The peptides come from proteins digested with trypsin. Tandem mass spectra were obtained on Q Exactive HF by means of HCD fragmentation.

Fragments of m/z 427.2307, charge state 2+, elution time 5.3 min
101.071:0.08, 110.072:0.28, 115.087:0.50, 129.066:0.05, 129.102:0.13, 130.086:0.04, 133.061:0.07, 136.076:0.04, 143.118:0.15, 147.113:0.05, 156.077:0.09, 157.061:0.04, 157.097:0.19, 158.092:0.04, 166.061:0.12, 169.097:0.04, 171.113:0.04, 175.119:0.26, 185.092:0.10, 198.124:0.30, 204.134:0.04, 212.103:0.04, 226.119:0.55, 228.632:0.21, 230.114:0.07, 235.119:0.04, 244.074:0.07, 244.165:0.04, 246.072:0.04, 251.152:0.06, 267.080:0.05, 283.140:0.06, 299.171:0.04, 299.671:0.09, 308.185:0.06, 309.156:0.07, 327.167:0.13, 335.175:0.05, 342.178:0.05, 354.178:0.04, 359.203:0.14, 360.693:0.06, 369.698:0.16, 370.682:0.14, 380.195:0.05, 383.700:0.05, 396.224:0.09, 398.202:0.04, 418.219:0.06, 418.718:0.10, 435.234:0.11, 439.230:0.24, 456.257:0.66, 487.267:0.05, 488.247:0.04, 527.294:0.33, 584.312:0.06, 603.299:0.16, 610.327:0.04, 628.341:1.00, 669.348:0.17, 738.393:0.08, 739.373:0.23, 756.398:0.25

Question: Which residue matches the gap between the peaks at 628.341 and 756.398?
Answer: That is a gap of 128.057, so it matches glutamine (Q) (residue mass 128.059).

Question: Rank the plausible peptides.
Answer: PQTAPPSR
Match confidence: 99%

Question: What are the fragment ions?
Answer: 101.071 -> imm. Q, 157.097 -> internal PS-CO, 158.092 -> y_1-NH3, 169.097 -> internal AP, 175.119 -> y_1, 185.092 -> internal PS, 198.124 -> a_2, 212.103 -> internal QT-H2O, 226.119 -> b_2, 228.632 -> y_4++, 230.114 -> internal QT, 299.171 -> a_3, 309.156 -> b_3-H2O, 327.167 -> b_3, 342.178 -> y_3-NH3, 359.203 -> y_3, 369.698 -> y_7-H2O++, 380.195 -> b_4-H2O, 398.202 -> b_4, 418.718 -> p-NH3++, 439.230 -> y_4-NH3, 456.257 -> y_4, 527.294 -> y_5, 610.327 -> y_6-H2O, 628.341 -> y_6, 738.393 -> y_7-H2O, 739.373 -> y_7-NH3, 756.398 -> y_7